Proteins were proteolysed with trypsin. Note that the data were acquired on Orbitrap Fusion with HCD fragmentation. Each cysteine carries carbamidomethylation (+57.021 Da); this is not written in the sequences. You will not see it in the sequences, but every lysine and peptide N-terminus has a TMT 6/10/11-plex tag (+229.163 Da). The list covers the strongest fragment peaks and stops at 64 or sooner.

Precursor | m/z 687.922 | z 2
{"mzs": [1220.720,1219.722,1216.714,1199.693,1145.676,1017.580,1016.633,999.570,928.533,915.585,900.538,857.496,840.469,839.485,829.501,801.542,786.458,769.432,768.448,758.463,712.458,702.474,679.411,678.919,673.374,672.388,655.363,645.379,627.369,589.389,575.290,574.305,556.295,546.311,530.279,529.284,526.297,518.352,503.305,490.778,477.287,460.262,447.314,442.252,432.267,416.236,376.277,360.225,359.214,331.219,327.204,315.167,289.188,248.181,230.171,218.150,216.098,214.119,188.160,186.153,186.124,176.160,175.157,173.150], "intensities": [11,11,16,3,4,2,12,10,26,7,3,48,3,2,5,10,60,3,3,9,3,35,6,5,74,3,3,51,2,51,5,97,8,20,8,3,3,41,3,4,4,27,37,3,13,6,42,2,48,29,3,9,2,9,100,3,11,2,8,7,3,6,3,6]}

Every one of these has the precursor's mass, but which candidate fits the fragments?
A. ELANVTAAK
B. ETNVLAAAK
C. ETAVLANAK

Choose B, ETNVLAAAK. The matched b and y ions number 8 for A, 16 for B and 8 for C.

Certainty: 0.99
Fragment matches: 376.277 = y1+ +K; 447.314 = y2+ +A; 518.352 = y3+ +A; 589.389 = y4+ +A; 702.474 = y5+ +L; 801.542 = y6+ +V; 915.585 = y7+ +N; 1016.633 = y8+ +T; 359.214 = b1+ +E; 460.262 = b2+ +T; 574.305 = b3+ +N; 673.374 = b4+ +V; 786.458 = b5+ +L; 857.496 = b6+ +A; 928.533 = b7+ +A; 999.570 = b8+ +A; 442.252 = b2-H2O+; 556.295 = b3-H2O+; 655.363 = b4-H2O+; 768.448 = b5-H2O+; 769.432 = b5-NH3+; 839.485 = b6-H2O+; 840.469 = b6-NH3+; 331.219 = a1+; 432.267 = a2+; 546.311 = a3+; 645.379 = a4+; 758.463 = a5+; 829.501 = a6+; 900.538 = a7+; 678.919 = parent-H2O++; 679.411 = parent-NH3++; 186.124 = int(NV-CO); 214.119 = int(NV); 216.098 = int(TN); 315.167 = int(TNV); 327.204 = int(NVL); 230.171 = tag ion